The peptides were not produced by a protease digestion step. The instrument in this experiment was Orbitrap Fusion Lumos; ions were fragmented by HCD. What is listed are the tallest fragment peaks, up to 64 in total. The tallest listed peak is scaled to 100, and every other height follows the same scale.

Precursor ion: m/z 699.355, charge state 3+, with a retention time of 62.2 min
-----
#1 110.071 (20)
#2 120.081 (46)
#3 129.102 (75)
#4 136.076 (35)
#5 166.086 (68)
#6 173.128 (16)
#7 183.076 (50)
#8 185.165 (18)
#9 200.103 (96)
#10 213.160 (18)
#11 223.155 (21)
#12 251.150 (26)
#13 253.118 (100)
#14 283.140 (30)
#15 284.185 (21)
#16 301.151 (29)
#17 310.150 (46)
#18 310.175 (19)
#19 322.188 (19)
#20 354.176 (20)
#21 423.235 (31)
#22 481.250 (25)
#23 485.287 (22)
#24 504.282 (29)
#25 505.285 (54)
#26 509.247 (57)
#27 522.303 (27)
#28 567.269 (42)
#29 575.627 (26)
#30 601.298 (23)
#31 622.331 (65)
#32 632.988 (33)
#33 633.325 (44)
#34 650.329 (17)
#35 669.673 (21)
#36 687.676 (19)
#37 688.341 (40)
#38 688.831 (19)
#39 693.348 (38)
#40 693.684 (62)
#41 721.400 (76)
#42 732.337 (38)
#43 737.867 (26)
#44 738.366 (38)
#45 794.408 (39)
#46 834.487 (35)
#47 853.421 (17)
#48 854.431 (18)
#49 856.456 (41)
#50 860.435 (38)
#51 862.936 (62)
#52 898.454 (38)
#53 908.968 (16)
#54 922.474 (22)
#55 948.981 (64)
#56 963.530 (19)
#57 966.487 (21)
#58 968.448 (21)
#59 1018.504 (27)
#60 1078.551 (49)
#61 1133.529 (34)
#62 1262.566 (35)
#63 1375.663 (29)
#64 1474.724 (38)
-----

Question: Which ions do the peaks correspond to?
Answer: 166.086 [y1], 253.118 [y2], 601.298 [y5], 732.337 [y6], 860.435 [y7], 481.250 [y8++], 1018.504 [y9], 1133.529 [y10], 567.269 [y10++], 1262.566 [y11], 1375.663 [y12], 1474.724 [y13], 737.867 [y13++], 794.408 [y14++], 862.936 [y15++], 898.454 [y16++], 948.981 [y17++], 632.988 [y17+++], 200.103 [b2], 301.151 [b3], 509.247 [b5], 622.331 [b6], 721.400 [b7], 834.487 [b8], 963.530 [b9], 1078.551 [b10], 922.474 [b17++], 854.431 [y15-NH3++], 183.076 [b2-NH3], 283.140 [b3-H2O], 354.176 [b4-H2O], 693.348 [precursor-H2O+++], 693.684 [precursor-NH3+++], 185.165 [int IV-CO], 213.160 [int IV], 223.155 [int HI-CO], 251.150 [int HI], 310.150 [int TAH], 322.188 [int AHI], 423.235 [int TAHI], 110.071 [immonium H], 120.081 [immonium F], 136.076 [immonium Y], 633.325 [y17+++ iso1], 738.366 [y13++ iso1]

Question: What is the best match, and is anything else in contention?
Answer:
#1 AQTAHIVLEDGTKMKGYSF [99%]